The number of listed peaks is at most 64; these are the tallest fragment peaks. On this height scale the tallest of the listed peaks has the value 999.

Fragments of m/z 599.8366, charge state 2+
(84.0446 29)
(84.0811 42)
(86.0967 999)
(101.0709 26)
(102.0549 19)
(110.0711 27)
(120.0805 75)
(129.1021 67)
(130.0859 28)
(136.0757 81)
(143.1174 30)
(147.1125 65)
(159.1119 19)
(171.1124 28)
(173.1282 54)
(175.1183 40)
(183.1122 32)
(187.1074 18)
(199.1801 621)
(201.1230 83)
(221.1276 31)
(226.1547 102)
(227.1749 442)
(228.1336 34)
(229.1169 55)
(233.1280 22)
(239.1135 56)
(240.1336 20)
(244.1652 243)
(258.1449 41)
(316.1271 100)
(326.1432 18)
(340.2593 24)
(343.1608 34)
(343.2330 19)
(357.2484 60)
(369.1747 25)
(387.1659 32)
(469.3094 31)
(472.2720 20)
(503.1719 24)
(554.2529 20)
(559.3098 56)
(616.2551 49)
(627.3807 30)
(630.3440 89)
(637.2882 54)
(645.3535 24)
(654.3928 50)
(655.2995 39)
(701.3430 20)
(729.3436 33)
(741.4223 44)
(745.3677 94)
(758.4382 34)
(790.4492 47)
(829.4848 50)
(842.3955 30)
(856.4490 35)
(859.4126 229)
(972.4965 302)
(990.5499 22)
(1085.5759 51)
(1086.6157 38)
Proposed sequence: ILLNDASDLPK - 99%
Theoretical neutral mass: 1197.6605 Da | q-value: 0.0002 | Source protein: Saccharopine dehydrogenase-like oxidoreductase (SCCPDH, Q3T067) | Protein positions: 384-394
What each peak is:
m/z 84.08: imm. K-NH3
m/z 86.10: imm. L/I
m/z 129.10: y1-H2O
m/z 130.09: y1-NH3
m/z 147.11: y1
m/z 199.18: a2
m/z 201.12: internal DL-CO
m/z 226.15: y2-H2O
m/z 227.17: b2
m/z 228.13: internal LN
m/z 229.12: internal DL
m/z 244.17: y2
m/z 340.26: b3
m/z 343.16: internal LND
m/z 357.25: y3
m/z 472.27: y4
m/z 559.31: y5
m/z 630.34: y6
m/z 745.37: y7
m/z 859.41: y8
m/z 972.50: y9
m/z 1085.58: y10

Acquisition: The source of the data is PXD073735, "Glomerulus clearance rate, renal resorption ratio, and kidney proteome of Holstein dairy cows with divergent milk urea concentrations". The sample was obtained from Bos taurus. Recorded for this sample: strain: German Holstein; material: kidney cortex and medulla; medium: total mixed ration, 15% crude protein. Protease used: trypsin. MS/MS acquired on Q Exactive HF.